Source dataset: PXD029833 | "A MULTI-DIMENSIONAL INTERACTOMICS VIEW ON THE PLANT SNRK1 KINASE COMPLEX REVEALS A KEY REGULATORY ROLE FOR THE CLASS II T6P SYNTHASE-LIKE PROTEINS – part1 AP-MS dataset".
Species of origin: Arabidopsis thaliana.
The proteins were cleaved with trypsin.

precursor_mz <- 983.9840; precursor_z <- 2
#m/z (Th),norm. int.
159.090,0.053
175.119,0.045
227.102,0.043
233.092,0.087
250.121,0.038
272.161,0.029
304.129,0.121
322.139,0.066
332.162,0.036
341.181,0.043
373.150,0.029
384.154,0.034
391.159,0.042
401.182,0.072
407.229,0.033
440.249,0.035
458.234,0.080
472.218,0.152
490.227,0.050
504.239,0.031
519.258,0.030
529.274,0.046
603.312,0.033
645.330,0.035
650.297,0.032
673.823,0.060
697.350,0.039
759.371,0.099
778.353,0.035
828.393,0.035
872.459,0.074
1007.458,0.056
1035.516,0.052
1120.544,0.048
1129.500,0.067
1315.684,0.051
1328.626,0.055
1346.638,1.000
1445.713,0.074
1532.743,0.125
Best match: YSALSVPELTQQMWDAK
ID confidence: very high
Formula: C88H135N21O28S
Monoisotopic mass: 1965.9506 Da
Precursor mass error: +1.4 ppm
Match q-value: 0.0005
Assigned peaks: y11 (1346.638) | y13 (1532.743) | b3-H2O (304.129) | b2-H2O (233.092) | y12 (1445.713) | b3 (322.139) | y11++ (673.823) | y8 (1007.458) | y11-H2O (1328.626) | immonium W (159.090) | y9 (1120.544) | int(PE) (227.102) | int(PELTQQ) (697.350) | y6 (778.353) | b6-H2O (603.312) | y5 (650.297) | y8++ (504.239) | y4 (519.258) | int(WDA) (373.150) | int(SAL) (272.161)